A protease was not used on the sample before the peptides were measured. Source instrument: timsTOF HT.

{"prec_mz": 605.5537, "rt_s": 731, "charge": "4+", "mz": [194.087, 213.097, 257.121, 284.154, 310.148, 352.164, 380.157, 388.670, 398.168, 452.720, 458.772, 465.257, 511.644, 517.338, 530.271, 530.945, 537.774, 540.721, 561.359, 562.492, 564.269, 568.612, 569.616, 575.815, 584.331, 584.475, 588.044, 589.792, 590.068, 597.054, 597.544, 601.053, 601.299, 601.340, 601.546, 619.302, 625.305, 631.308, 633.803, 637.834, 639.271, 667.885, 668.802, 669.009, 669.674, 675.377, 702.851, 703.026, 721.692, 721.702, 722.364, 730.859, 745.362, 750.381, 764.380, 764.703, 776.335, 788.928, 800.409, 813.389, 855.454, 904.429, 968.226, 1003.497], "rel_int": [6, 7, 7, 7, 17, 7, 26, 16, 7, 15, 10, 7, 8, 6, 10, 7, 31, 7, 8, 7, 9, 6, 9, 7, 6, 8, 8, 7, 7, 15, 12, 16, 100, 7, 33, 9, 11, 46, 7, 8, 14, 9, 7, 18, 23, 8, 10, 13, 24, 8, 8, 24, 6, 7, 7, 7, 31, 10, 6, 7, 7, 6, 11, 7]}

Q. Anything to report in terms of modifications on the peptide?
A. No, none.

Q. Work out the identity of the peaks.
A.
y2 +GH 213.097
y3 +P 310.148
y6 +EEA 639.271
y7 +H 776.335
y7^2 388.670
y8 +K 904.429
y8^2 452.720
y10^2 +GI 537.774
y12^2 +SL 637.834
y14^2 +GE 730.859
y15^3 +K 530.271
y16^3 +D 568.612
y18^3 +ST 631.308
y19^3 +L 669.009
y21^3 +GT 721.692
y22^3 +A 745.362
y23^3 +G 764.380
b3 +QGA 257.121
b5-17 398.168
b9-18 813.389
b12-18^2 564.269
parent-18^4 601.053
parent-17^4 601.299
parent-17^4 13C 601.546

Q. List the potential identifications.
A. QGAGTLSTDKGESLGIKHEEAPGH
Confidence: 99%